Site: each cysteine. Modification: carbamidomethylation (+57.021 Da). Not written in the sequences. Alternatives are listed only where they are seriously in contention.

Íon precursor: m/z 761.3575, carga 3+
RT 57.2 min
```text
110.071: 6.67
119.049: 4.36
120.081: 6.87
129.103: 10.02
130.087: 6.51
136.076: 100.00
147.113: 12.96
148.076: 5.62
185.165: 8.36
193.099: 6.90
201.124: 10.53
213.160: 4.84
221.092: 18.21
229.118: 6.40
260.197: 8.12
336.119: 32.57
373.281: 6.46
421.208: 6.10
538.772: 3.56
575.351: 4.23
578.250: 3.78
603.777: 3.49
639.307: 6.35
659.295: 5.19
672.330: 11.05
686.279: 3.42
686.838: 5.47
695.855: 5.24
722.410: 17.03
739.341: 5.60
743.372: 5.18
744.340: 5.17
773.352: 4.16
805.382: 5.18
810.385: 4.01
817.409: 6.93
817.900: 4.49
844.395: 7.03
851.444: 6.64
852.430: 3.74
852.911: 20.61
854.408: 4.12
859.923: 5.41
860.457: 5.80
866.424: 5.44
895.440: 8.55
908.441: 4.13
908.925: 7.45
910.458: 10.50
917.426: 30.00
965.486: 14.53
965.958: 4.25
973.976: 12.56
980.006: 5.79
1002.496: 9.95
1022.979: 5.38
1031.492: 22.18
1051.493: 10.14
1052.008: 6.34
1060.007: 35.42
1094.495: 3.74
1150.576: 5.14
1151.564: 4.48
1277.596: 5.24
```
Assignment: YGDLEARPDDGQNEFSDIIK (almost certain, 99%)
Modifications: none | Elemental formula: C98H148N26O37 | Calculated monoisotopic mass: 2281.0499 Da | Intensity explained: 72% | Bond coverage: 15 of 19 | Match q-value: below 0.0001 | Order not fixed by the main ion series: P8-D10, G11-Q12, S16-D17
Annotated peaks:
m/z 147.113: y1 +K
m/z 260.197: y2 +I
m/z 373.281: y3 +I
m/z 575.351: y5 +SD
m/z 722.410: y6 +F
m/z 851.444: y7 +E
m/z 965.486: y8 +N
m/z 1150.576: y10 +GQ
m/z 739.341: y13++ +PDD
m/z 817.409: y14++ +R
m/z 852.911: y15++ +A
m/z 917.426: y16++ +E
m/z 973.976: y17++ +L
m/z 1031.492: y18++ +D
m/z 1060.007: y19++ +G
m/z 221.092: b2 +YG
m/z 336.119: b3 +D
m/z 578.250: b5 +LE
m/z 805.382: b7 +AR
m/z 659.295: b12++
m/z 129.103: y1-H2O
m/z 130.087: y1-NH3
m/z 538.772: y9-NH3++
m/z 844.395: y15-NH3++
m/z 908.441: y16-H2O++
m/z 908.925: y16-NH3++
m/z 1022.979: y18-NH3++
m/z 1051.493: y19-NH3++
m/z 193.099: a2
m/z 201.124: int(DL-CO)
m/z 229.118: int(DL)
m/z 120.081: Imm-F
m/z 136.076: Imm-Y

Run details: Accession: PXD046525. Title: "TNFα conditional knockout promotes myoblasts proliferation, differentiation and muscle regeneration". This sample is of Mus musculus origin. Sample details: material: primary myoblasts; genotype: floxed control (Tnf flox); time: 2 days differentiation; extract: cytoplasmic protein fraction. For digestion, trypsin was used. Instrument = Orbitrap Exploris 480; fragmentation = HCD.